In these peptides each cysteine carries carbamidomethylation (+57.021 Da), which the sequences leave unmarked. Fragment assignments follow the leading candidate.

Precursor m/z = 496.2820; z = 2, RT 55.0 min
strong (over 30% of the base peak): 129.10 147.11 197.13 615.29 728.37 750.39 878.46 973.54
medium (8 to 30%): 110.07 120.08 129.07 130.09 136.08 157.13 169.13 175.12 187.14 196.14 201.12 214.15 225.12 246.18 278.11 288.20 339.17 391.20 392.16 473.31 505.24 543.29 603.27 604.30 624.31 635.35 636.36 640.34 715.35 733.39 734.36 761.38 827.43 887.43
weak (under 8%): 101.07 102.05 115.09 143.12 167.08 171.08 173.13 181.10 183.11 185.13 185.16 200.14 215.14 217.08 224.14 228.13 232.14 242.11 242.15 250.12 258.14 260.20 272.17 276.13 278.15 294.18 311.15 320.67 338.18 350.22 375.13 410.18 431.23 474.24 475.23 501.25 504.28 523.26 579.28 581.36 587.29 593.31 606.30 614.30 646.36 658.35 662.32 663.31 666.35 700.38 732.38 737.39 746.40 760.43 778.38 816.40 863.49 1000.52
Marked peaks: {"y1 +K": 147.11, "y2 +V": 246.18, "y4 +NL": 473.31, "y5 +Y": 636.36, "y7 +IN": 863.49, "b2 +QI": 242.15, "y1-H2O": 129.10, "y1-NH3": 130.09, "y6-NH3": 733.39, "b2-H2O": 224.14, "b2-NH3": 225.12, "b3-H2O": 338.18, "b3-NH3": 339.17, "b4-H2O": 501.25, "b5-H2O": 615.29, "b6-H2O": 728.37, "b7-H2O": 827.43, "a1": 101.07, "a2": 214.15, "int. INY": 391.20, "int. NYN": 392.16, "imm Y": 136.08}
Call: QINYNLVK
Conf.: firm
Mods: none
Calculated monoisotopic mass: 990.5498 Da
Error: -0.4 ppm
Cleavages seen: 6 of 7
Protein: Alpha-carbonic anhydrase domain-containing protein (g.42336, A0A1B6GVU7)
Residues: 1008-1015
Neutral mass: 990.549 Da
Stretches of unproven order: N5-L6

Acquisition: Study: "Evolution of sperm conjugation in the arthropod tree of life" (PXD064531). Experimental condition: organism: Cuerna striata; material: spermatostyles (pooled from several males); extract: SDS-PAGE gel slice, in-gel tryptic digest; fraction: gel slice 2. The proteins were cleaved with trypsin. Mass spectrometer: Orbitrap Fusion Lumos.